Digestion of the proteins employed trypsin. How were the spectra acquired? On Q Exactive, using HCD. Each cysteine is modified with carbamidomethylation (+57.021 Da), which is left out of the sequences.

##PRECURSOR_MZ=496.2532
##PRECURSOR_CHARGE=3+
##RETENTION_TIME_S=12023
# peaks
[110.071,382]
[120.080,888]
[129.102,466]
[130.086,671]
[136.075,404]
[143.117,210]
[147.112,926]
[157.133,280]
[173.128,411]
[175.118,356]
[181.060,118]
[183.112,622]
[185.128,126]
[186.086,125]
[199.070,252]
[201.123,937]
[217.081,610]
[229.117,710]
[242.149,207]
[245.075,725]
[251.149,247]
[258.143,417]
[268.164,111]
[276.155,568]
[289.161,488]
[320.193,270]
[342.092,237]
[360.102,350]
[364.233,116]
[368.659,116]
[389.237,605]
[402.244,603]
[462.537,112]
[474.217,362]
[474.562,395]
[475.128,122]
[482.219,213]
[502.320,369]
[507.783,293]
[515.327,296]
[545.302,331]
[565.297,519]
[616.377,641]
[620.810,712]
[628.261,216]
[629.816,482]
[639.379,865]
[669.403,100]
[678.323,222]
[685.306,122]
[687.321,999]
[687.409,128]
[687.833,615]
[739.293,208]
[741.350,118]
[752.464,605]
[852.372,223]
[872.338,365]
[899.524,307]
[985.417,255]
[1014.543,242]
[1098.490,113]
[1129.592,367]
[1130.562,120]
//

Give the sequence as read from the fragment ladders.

In neutral form, the 3+ precursor at m/z 496.2532 has a mass of 1485.738 Da.

Reading the y ions from the C-terminus, with water plus a proton (19.018) as the start:
y1 147.112: +128.094 = K
y2 276.155: +129.043 = E
y3 389.237: +113.082 = L/I
y4 502.320: +113.083 = L/I
y5 639.379: +137.059 = H
y6 752.464: +113.085 = L/I
y7 899.524: +147.060 = F
y8 1014.543: +115.019 = D
Delta mass, final y ion to intact peptide (MH+): 472.20 = residues left unassigned

From a start of one proton (1.007), the b ions read from the N-terminal end:
b2 229.117: +228.110 = a gap, perhaps D + L/I, or E + V, or M + P
b(n) 985.417: +756.300 = residues left unassigned
b(n) 1098.490: +113.073 = L/I
Final b -> MH+ less water: 370.24 = residues left unassigned

Across the two ladders, b 229.117 to the complement of y 1014.543: 244.09 = a gap, perhaps M(+15.99) + P

These steps get as far as [228.110][244.09]DFLHLLEK, leaving the gaps open. Leu and Ile weigh the same, so both are written L.

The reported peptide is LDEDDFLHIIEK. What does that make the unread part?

228.110: LD, 228.111 by calculation
244.09: ED, 244.070 by calculation
Total: 1485.735 Da calculated, 1485.738 Da from the precursor.

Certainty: 0.99
Peak labels:
687.321 → y11++
201.123 → a2+
147.112 → y1+
120.080 → imm(F)
639.379 → y5+
245.075 → internal DE
620.810 → y10-H2O++
229.117 → b2+
130.086 → y1-NH3+
217.081 → internal DE-CO
389.237 → y3+
752.464 → y6+
276.155 → y2+
565.297 → y9++
629.816 → y10++
129.102 → y1-H2O+
258.143 → y2-H2O+
110.071 → imm(H)
502.320 → y4+
1129.592 → y9+
360.102 → internal DED
899.524 → y7+
507.783 → y8++
320.193 → y5++
985.417 → b8+
251.149 → internal LH
1014.543 → y8+
342.092 → internal DED-H2O
678.323 → y11-H2O++
475.128 → internal DEDD
364.233 → internal LHI
1098.490 → b9+